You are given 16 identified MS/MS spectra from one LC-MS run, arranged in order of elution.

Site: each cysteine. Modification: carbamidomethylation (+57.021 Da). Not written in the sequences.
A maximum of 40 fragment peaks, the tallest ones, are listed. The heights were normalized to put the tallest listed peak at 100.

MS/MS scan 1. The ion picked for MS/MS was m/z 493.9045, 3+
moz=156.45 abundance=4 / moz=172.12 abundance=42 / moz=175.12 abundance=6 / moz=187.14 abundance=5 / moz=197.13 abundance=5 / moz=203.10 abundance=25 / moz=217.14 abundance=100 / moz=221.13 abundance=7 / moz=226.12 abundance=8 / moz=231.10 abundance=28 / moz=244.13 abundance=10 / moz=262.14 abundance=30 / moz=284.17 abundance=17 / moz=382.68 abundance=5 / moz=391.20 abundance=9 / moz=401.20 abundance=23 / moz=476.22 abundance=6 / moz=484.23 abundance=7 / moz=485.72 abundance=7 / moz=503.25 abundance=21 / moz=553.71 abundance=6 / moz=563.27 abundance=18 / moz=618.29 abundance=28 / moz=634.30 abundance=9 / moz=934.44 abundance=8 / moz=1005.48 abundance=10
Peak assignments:
- 203.10: internal TE-CO
- 217.14: a2
- 231.10: internal TE
- 244.13: y2-H2O
- 262.14: y2
- 503.25: y10++
- 563.27: y5
- 618.29: y12++
- 634.30: y6
- 934.44: y9
- 1005.48: y10
Ranked matches:
  MITEAGDKATAEDK: 0.90
Modified residues: none | Calculated mass: 1478.6923 Da | Intensity explained: 65%

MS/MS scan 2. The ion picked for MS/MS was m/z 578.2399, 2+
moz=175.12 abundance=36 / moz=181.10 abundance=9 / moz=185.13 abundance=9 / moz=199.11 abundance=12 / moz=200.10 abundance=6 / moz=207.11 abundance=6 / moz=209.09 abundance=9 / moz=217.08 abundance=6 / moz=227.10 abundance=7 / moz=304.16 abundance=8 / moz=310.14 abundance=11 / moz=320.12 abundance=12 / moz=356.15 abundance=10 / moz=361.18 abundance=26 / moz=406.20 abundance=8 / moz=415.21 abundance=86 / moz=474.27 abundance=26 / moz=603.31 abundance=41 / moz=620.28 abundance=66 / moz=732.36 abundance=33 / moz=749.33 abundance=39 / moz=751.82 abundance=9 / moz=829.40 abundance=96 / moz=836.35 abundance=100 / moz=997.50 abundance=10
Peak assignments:
- 175.12: y1
- 304.16: y2
- 320.12: b3
- 620.28: y5
- 749.33: y6
- 836.35: y7
Ranked matches:
  DGFSEGCVER: 0.99
Modified residues: only the fixed ones | Calculated mass: 1154.4662 Da | Intensity explained: 38%
Probably co-isolated: EPTPEELGER (2+), giving b2 227.10, y3 361.18, y4 474.27, y5 603.31, y6 732.36, y7 829.40

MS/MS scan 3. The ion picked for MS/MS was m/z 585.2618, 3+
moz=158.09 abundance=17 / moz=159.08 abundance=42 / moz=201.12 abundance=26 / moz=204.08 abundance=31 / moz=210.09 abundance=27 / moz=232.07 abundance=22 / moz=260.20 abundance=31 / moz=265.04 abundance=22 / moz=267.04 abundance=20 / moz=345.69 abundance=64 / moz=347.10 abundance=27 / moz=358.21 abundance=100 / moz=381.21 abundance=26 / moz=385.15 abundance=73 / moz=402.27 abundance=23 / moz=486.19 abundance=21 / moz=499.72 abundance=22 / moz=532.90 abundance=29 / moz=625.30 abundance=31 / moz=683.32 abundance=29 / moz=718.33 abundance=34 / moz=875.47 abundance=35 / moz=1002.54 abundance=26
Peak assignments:
- 159.08: b2
- 260.20: y2
- 347.10: internal CAD
- 402.27: y4
- 625.30: y11++
- 718.33: y13++
- 1002.54: y9
Ranked matches:
  GTCADCSDDELKAAIK: 0.90
Modified residues: only the fixed ones | Calculated mass: 1752.7659 Da | Intensity explained: 28%

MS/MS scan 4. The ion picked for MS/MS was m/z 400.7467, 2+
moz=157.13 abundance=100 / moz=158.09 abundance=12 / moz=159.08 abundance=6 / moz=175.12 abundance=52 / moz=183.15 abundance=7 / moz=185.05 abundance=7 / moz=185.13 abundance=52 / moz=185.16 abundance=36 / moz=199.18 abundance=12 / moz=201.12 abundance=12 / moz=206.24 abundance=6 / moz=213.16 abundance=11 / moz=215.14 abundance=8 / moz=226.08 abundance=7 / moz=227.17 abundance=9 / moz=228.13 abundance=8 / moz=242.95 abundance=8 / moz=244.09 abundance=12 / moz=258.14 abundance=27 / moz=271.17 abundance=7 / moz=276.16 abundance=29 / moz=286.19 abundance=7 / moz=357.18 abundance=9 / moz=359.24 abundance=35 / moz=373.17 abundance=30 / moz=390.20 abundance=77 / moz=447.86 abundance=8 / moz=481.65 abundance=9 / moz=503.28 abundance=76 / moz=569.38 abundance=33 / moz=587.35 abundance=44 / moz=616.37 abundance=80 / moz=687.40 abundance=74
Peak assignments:
- 157.13: a2
- 185.13: b2
- 199.18: internal IL-CO
- 226.08: internal NE-H2O
- 227.17: internal IL
- 228.13: internal LN
- 244.09: internal NE
- 258.14: y2-H2O
- 276.16: y2
- 357.18: internal LNE
- 373.17: y3-NH3
- 390.20: y3
- 503.28: y4
- 616.37: y5
- 687.40: y6
Ranked matches:
  LAILNEK: 0.99
Modified residues: none | Calculated mass: 799.4804 Da | Intensity explained: 66%

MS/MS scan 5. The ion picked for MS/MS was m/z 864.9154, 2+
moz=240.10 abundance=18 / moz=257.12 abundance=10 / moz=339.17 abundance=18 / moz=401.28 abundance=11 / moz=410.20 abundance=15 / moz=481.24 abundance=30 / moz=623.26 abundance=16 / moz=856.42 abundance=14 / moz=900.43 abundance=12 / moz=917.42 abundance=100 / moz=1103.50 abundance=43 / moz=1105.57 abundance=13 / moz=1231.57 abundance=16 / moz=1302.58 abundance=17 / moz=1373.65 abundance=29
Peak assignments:
- 240.10: b2-NH3
- 257.12: b2
- 339.17: b3-NH3
- 410.20: b4-NH3
- 481.24: b5-NH3
- 917.42: y9
- 1103.50: y10
- 1231.57: y11
- 1302.58: y12
- 1373.65: y13
Ranked matches:
  QQVAAQWPQANGSMGR: 0.90
Modified residues: none | Calculated mass: 1727.8162 Da | Intensity explained: 82%

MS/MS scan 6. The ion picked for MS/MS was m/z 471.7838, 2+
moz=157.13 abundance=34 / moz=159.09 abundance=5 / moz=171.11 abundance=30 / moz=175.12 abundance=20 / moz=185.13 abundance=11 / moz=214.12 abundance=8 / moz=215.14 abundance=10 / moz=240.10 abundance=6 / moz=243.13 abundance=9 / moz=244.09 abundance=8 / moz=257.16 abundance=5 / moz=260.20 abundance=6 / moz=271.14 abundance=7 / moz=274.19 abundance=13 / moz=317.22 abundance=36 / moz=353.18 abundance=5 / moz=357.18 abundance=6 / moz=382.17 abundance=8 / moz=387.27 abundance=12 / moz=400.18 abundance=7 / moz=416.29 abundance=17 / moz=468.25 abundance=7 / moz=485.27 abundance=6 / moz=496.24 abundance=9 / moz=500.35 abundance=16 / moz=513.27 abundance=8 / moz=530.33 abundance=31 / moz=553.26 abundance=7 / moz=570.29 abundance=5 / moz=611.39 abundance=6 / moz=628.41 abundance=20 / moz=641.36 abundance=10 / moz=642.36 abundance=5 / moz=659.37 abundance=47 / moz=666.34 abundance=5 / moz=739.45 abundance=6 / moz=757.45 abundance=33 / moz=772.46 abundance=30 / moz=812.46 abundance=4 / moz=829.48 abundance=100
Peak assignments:
- 171.11: b2
- 214.12: internal NV
- 215.14: internal LE-CO
- 243.13: internal LE
- 244.09: internal EN
- 260.20: y2
- 271.14: internal NVG
- 317.22: y3
- 357.18: internal LEN
- 400.18: internal ENVG
- 416.29: y4
- 530.33: y5
- 641.36: y6-H2O
- 659.37: y6
- 666.34: b7-NH3
- 772.46: y7
- 812.46: y8-NH3
- 829.48: y8
Ranked matches:
  LGLENVGIK: 0.99
Modified residues: none | Calculated mass: 941.5546 Da | Intensity explained: 60%

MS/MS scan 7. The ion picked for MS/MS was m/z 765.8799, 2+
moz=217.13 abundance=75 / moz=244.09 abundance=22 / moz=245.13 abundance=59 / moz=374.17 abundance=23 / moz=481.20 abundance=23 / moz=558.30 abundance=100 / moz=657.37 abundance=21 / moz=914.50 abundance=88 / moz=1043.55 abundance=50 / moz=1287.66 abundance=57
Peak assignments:
- 217.13: internal PF-CO
- 244.09: b2
- 245.13: internal PF
- 374.17: internal EPF
- 558.30: y6
- 657.37: y7
- 914.50: y10
- 1043.55: y11
- 1287.66: y13
Ranked matches:
  NEPFESGIVPTGGAR: 0.90
Modified residues: none | Calculated mass: 1529.7474 Da | Intensity explained: 96%

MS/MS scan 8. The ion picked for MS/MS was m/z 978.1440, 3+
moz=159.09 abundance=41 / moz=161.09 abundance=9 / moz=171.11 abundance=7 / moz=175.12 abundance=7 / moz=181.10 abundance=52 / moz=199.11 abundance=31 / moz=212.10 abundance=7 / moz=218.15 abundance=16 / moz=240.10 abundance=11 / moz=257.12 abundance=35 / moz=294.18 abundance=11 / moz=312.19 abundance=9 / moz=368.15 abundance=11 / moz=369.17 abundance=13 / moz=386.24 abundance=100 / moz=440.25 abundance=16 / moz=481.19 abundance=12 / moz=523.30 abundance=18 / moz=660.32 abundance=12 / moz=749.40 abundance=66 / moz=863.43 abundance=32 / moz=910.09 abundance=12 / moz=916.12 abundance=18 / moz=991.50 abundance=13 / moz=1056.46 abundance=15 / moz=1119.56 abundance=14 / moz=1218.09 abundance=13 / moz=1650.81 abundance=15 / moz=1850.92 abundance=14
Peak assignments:
- 159.09: immonium W
- 161.09: a2
- 171.11: internal PT-CO
- 181.10: internal PT-H2O
- 199.11: internal PT
- 212.10: internal NP
- 218.15: y2
- 257.12: internal QQ
- 294.18: internal PTL-H2O
- 312.19: internal PTL
- 369.17: b4-H2O
- 386.24: y4
- 440.25: internal PTLQ
- 523.30: y5
- 749.40: y7
- 991.50: y9
- 1119.56: y10
Ranked matches:
  TSPTLQQQQASIESWQQQNPEHPAAK: 0.90
Modified residues: none | Calculated mass: 2931.4111 Da | Intensity explained: 73%

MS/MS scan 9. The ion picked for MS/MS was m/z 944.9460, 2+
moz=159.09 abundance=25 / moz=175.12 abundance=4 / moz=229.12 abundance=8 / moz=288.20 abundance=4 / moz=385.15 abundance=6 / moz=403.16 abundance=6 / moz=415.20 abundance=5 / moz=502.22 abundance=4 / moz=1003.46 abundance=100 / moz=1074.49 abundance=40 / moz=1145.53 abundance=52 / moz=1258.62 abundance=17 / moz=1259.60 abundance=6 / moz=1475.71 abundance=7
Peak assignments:
- 159.09: immonium W
- 175.12: y1
- 229.12: b2
- 288.20: y2
- 385.15: internal EWS-H2O
- 403.16: internal EWS
- 415.20: b3
- 502.22: b4
- 1003.46: y9
- 1074.49: y10
- 1145.53: y11
- 1258.62: y12
Ranked matches:
  VEWSEIAAPSCGQGEIR: 0.99
Modified residues: only the fixed ones | Calculated mass: 1887.8785 Da | Intensity explained: 95%

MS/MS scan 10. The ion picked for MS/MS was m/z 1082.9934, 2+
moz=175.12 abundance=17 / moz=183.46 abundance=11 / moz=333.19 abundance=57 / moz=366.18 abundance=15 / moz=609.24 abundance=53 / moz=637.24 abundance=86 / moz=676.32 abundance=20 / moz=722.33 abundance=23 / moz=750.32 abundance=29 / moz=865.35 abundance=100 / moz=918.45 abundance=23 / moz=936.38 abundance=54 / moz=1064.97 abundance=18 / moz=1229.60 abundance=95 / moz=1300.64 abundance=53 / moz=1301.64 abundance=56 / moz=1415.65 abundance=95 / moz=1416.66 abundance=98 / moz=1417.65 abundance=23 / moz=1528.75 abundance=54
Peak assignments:
- 175.12: y1
- 333.19: y3
- 366.18: internal HID
- 609.24: a6
- 637.24: b6
- 676.32: y6
- 722.33: a7
- 750.32: b7
- 865.35: b8
- 918.45: y8
- 936.38: b9
- 1229.60: y11
- 1300.64: y12
- 1301.64: y12 isotope
- 1415.65: y13
- 1416.66: y13 isotope
- 1528.75: y14
Ranked matches:
  [Gln->pyro-Glu]-QMGAEHIDAPVDEIVEDSAR: 0.90
Modified residues: cyclisation to pyroglutamate on the N-terminus | Calculated mass: 2163.9743 Da | Intensity explained: 95%

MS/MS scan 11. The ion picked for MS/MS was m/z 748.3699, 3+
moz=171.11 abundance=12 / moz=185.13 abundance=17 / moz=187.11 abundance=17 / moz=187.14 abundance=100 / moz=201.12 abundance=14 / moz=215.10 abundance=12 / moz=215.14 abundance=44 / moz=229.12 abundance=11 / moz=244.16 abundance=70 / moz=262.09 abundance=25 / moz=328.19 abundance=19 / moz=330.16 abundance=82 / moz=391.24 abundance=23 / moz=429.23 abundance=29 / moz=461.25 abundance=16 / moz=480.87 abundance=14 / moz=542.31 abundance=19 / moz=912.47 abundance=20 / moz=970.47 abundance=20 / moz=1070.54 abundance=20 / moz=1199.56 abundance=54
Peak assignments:
- 187.11: internal DV-CO
- 187.14: a2
- 201.12: internal LD-CO
- 215.10: internal DV
- 215.14: b2
- 229.12: internal LD
- 244.16: y2
- 262.09: internal TC
- 328.19: internal LDV
- 330.16: b3
- 391.24: y3
- 429.23: b4
- 542.31: b5
- 970.47: y8
- 1199.56: y11
Ranked matches:
  TLDVILTCQGGDYTSEVFPK: 0.90
Modified residues: only the fixed ones | Calculated mass: 2242.0828 Da | Intensity explained: 85%

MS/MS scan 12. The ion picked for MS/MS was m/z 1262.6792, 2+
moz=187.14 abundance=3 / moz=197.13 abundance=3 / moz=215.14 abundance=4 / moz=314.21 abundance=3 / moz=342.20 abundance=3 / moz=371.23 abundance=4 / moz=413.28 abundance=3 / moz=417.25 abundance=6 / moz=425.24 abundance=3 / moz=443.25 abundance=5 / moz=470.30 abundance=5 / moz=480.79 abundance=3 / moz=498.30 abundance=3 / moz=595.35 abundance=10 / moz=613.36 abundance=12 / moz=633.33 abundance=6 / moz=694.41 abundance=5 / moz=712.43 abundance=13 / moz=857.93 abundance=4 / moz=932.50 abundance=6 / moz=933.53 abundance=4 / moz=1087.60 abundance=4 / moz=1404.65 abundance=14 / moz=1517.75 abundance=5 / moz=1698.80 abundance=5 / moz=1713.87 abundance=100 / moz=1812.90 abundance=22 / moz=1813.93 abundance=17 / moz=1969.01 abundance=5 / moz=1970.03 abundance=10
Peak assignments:
- 187.14: a2
- 197.13: b2-H2O
- 215.14: b2
- 314.21: b3
- 342.20: internal LVE
- 417.25: y3
- 425.24: b4-H2O
- 443.25: b4
- 595.35: b6-H2O
- 613.36: b6
- 633.33: y5
- 694.41: b7-H2O
- 712.43: b7
- 932.50: y8
- 1404.65: y12
- 1517.75: y13
- 1713.87: y15
- 1969.01: y18
Ranked matches:
  TLVELGVVPVINENDTVVTDEIR: 0.99
Modified residues: none | Calculated mass: 2523.3432 Da | Intensity explained: 71%

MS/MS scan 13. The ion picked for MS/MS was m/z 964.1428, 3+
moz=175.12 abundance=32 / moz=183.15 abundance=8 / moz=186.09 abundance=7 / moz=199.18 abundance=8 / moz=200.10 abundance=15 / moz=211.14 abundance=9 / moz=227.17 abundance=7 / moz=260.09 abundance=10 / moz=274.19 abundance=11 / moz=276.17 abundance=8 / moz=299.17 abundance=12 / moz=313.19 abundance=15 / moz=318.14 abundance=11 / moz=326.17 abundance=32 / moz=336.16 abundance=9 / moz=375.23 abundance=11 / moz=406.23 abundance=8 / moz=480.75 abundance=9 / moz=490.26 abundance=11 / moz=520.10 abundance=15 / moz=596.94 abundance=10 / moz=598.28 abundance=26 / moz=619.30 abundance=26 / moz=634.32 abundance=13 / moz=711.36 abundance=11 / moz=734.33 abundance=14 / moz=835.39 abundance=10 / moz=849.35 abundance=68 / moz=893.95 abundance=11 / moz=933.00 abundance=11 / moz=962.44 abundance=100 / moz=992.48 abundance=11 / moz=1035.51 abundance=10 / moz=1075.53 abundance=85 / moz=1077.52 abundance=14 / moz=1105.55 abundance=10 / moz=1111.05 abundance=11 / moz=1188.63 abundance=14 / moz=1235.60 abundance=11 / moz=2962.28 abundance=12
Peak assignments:
- 175.12: y1
- 183.15: internal LP-CO
- 186.09: internal NA
- 199.18: internal IL-CO
- 211.14: internal LP
- 227.17: internal IL
- 260.09: internal SGD
- 276.17: y2
- 299.17: internal LNA
- 318.14: b3-H2O
- 326.17: internal DLP
- 336.16: b3
- 375.23: y3
- 490.26: y4
- 598.28: internal PIDSGQ
- 619.30: y5
- 634.32: b6
- 734.33: y6
- 849.35: y7
- 962.44: y8
- 992.48: b10
- 1075.53: y9
- 1105.55: b11
- 1188.63: y10
Ranked matches:
  STFLNAVSGDLPIDSGQILIDDEDVTR: 0.90
Modified residues: none | Calculated mass: 2889.4244 Da | Intensity explained: 74%

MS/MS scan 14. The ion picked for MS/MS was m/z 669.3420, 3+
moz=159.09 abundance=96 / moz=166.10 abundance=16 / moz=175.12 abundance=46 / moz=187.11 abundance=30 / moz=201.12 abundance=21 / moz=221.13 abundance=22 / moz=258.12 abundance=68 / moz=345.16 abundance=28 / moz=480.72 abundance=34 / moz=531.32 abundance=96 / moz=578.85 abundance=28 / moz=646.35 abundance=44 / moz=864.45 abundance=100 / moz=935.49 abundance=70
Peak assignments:
- 159.09: immonium W
- 175.12: y1
- 187.11: internal SV
- 201.12: internal SI
- 258.12: b2
- 345.16: b3
- 531.32: y5
- 646.35: y6
- 864.45: y8
- 935.49: y9
Ranked matches:
  AWSVGPSISWAAFDLGSVR: 0.90
Modified residues: none | Calculated mass: 2005.0058 Da | Intensity explained: 86%

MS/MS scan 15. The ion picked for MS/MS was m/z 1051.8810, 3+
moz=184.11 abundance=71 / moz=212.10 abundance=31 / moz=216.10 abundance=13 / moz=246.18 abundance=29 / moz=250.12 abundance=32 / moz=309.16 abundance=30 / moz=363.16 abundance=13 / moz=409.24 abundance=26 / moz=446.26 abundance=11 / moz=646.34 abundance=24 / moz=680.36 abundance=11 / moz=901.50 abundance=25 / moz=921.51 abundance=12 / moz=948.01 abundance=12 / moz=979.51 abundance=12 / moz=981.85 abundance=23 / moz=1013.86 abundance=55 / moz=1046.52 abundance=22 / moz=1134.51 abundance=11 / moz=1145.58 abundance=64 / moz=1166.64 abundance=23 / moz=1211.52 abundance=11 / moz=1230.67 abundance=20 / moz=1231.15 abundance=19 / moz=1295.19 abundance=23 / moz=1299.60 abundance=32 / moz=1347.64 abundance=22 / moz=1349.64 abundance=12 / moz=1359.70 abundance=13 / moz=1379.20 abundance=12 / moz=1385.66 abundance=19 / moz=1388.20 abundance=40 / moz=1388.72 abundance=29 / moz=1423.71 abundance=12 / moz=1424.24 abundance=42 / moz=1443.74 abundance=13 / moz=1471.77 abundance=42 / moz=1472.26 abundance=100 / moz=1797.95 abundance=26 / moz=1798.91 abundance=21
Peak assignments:
- 184.11: a2
- 212.10: b2
- 246.18: y2
- 309.16: b3
- 363.16: b4-NH3
- 409.24: y3
- 680.36: y6
- 921.51: y17++
- 1013.86: y28+++
- 1145.58: y11
- 1379.20: y25-NH3++
- 1471.77: y27++
- 1472.26: y27++ isotope
Ranked matches:
  NPPAGEEEFLLDLITNRVPPGVDEAAYVK: 0.90
Modified residues: none | Calculated mass: 3152.6030 Da | Intensity explained: 47%

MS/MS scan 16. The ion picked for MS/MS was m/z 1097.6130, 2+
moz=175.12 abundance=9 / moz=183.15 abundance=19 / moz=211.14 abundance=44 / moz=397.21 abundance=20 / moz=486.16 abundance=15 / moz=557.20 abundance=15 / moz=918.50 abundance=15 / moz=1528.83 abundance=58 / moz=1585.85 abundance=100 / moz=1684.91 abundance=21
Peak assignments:
- 175.12: y1
- 183.15: internal IP-CO
- 211.14: internal IP
- 397.21: b4
- 918.50: y8
- 1528.83: y14
- 1585.85: y15
- 1684.91: y16
Ranked matches:
  ADIPIVGPVDSVLTEMVAIVR: 0.90
Modified residues: none | Calculated mass: 2193.2079 Da | Intensity explained: 91%

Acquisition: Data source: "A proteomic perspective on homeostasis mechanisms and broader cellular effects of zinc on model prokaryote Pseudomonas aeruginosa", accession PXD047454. Species: Pseudomonas aeruginosa PAO1. The sample: material: cells; medium: M9 minimal medium; time: 16 h (mid-log phase). Protease: trypsin. Which instrument? Q Exactive.